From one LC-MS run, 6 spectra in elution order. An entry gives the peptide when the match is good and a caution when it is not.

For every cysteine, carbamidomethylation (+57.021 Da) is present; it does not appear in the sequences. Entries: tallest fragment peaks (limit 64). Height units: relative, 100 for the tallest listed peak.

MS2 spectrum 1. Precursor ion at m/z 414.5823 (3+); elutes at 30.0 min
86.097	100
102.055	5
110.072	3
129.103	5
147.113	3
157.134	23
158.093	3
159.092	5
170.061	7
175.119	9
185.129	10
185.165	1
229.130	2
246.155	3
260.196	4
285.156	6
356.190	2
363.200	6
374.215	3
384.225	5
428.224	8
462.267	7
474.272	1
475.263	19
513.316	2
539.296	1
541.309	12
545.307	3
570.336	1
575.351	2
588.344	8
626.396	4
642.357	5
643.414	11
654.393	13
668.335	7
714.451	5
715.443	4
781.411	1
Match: ARAELLITQAR
Chance of being right: 99%
Calculated monoisotopic mass: 1240.7252 Da
Peaks accounted for:
| m/z | ion |
|---|---|
| 86.10 | L/I immonium |
| 102.06 | E immonium |
| 158.09 | y1-NH3+ |
| 175.12 | y1+ |
| 229.13 | y2-NH3+ |
| 246.16 | y2+ |
| 374.22 | y3+ |
| 428.22 | b4+ |
| 475.26 | y4+ |
| 513.32 | a5+ |
| 541.31 | b5+ |
| 570.34 | y5-H2O+ |
| 588.34 | y5+ |
| 626.40 | a6+ |
| 654.39 | b6+ |
Probable second peptide in the scan: GDRPLEIVSTR [z=3] - y3+ 363.20, y4+ 462.27, b5+ 539.30, y5+ 575.35, b6+ 668.34

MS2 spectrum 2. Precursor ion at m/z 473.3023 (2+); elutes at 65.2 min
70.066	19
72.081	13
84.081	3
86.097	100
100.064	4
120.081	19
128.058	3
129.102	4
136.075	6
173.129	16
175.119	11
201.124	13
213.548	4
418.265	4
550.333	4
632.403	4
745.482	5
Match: LSLTISALK
Chance of being right: 90%
Calculated monoisotopic mass: 944.5906 Da
Peaks accounted for:
| m/z | ion |
|---|---|
| 84.08 | K-NH3 immonium |
| 86.10 | L/I immonium |
| 129.10 | y1-H2O+ |
| 173.13 | a2+ |
| 201.12 | b2+ |
| 418.27 | y4+ |
| 632.40 | y6+ |
| 745.48 | y7+ |

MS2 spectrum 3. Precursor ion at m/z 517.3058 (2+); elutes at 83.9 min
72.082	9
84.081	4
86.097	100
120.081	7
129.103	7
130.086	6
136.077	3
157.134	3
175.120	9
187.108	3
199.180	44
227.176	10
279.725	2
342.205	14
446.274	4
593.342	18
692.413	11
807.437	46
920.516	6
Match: LLDVFTGLR
Chance of being right: 99%
Calculated monoisotopic mass: 1032.5968 Da
Peaks accounted for:
| m/z | ion |
|---|---|
| 72.08 | V immonium |
| 86.10 | L/I immonium |
| 120.08 | F immonium |
| 175.12 | y1+ |
| 199.18 | a2+ |
| 227.18 | b2+ |
| 342.21 | b3+ |
| 446.27 | y4+ |
| 593.34 | y5+ |
| 692.41 | y6+ |
| 807.44 | y7+ |
| 920.52 | y8+ |

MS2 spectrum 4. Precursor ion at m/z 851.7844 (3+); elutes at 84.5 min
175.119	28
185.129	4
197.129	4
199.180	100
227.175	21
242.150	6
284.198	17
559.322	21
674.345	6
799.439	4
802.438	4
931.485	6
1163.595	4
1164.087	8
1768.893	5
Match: LIGATTLNEYREFIEKDAALER isolated at M+1
Chance of being right: 60%
Alternative assignments: LIGATTLDEYREFIEKDAALER, probability 30%
Peaks accounted for (best match):
| m/z | ion |
|---|---|
| 175.12 | y1+ |
| 185.13 | int(AL) |
| 199.18 | a2+ |
| 227.18 | b2+ |
| 242.15 | int(IGA) |
| 284.20 | b3+ |
| 559.32 | y5+ |
| 674.35 | y6+ |
| 802.44 | y7+ |
| 931.49 | y8+ |
| 1163.60 | y20++ |
| 1164.09 | y20++ 13C |
| 1768.89 | y14+ |

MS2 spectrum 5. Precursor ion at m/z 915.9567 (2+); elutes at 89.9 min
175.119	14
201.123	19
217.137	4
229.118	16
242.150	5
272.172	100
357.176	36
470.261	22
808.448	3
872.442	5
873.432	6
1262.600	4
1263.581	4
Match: DIQIVFQDPM[Oxidation]GALDPR
Chance of being right: 90%
Calculated monoisotopic mass: 1829.8982 Da
Peaks accounted for:
| m/z | ion |
|---|---|
| 175.12 | y1+ |
| 201.12 | a2+ |
| 229.12 | b2+ |
| 242.15 | int(IQ) |
| 272.17 | y2+ |
| 357.18 | b3+ |
| 470.26 | b4+ |

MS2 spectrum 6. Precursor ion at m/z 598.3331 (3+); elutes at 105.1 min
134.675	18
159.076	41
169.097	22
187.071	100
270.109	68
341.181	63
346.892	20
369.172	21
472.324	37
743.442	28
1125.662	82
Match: DALPDGVPALTGDVLAIR
Chance of being right: 60%
Alternative assignments: none of these, probability 40%
Peaks accounted for:
| m/z | ion |
|---|---|
| 159.08 | a2+ |
| 169.10 | int(PA) |
| 187.07 | b2+ |
| 270.11 | int(PDG) |
| 472.32 | y4+ |
| 743.44 | y7+ |
| 1125.66 | y11+ |

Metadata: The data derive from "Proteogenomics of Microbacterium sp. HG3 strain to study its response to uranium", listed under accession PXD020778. This sample is of Microbacterium sp. origin. Protease used: trypsin. The measurements were made on Q Exactive HF.